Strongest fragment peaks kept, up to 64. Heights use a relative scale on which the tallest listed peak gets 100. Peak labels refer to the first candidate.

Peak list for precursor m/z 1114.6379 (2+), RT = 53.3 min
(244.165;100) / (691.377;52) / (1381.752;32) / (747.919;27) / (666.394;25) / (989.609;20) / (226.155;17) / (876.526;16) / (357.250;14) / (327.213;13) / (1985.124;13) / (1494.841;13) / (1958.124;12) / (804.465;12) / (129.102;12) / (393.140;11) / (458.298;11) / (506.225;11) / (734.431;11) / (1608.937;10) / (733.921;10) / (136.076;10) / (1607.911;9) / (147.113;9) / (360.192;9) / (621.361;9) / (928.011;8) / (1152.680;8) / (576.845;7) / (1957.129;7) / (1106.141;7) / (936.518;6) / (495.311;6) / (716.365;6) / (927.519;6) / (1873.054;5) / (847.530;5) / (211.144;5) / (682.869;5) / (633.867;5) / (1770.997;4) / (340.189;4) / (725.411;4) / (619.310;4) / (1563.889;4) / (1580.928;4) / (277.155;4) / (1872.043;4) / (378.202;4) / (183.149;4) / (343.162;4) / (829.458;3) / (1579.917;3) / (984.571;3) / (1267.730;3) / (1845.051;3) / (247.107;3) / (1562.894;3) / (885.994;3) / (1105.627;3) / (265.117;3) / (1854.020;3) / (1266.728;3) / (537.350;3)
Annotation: 129.102 [y_1-H2O+], 136.076 [imm(Y)], 147.113 [y_1+], 183.149 [int PL-CO], 211.144 [int PL], 226.155 [y_2-H2O+], 244.165 [y_2+], 247.107 [int YT-H2O], 265.117 [int YT], 277.155 [int LY], 327.213 [b_3+], 340.189 [int PLE], 343.162 [int NDI], 357.250 [y_3+], 360.192 [int LYT-H2O], 378.202 [int LYT], 393.140 [int YND], 458.298 [y_4+], 495.311 [b_9++], 506.225 [int LYND], 537.350 [b_5+], 576.845 [b_10++], 621.361 [y_5+], 633.867 [b_11++], 666.394 [b_6+], 682.869 [b_12-NH3++], 691.377 [b_12++], 716.365 [int PILYND], 734.431 [y_6+], 747.919 [b_13++], 804.465 [b_14++], 847.530 [y_7+], 876.526 [b_8+], 885.994 [b_15++], 927.519 [b_16-H2O++], 928.011 [b_16-NH3++], 936.518 [b_16++], 989.609 [b_9+], 1105.627 [p-H2O++], 1106.141 [p-NH3++], 1152.680 [b_10+], 1266.728 [b_11+], 1267.730 [b_11+ isotope], 1381.752 [b_12+], 1494.841 [b_13+], 1562.894 [y_13+], 1563.889 [y_13+ isotope], 1579.917 [a_14+], 1580.928 [a_14+ isotope], 1607.911 [b_14+], 1770.997 [b_15+], 1854.020 [b_16-H2O+], 1872.043 [b_16+], 1873.054 [b_16+ isotope], 1957.129 [a_17+], 1958.124 [a_17+ isotope], 1985.124 [b_17+]
Candidates:
#1 LGRPLEPILYNDILYTLPK, high
Modified residues: none
Formula: C106H170N24O28
Monoisotopic mass: 2227.2616 Da
Mass error: -0.2 ppm
Share of listed intensity explained: 94%
Bonds covered: 14 of 18
Order not shown by the fragments: L1-R3, P4-L5, P7-I8

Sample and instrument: Which fragmentation method? HCD. No biological sample was used; the peptides were synthesised.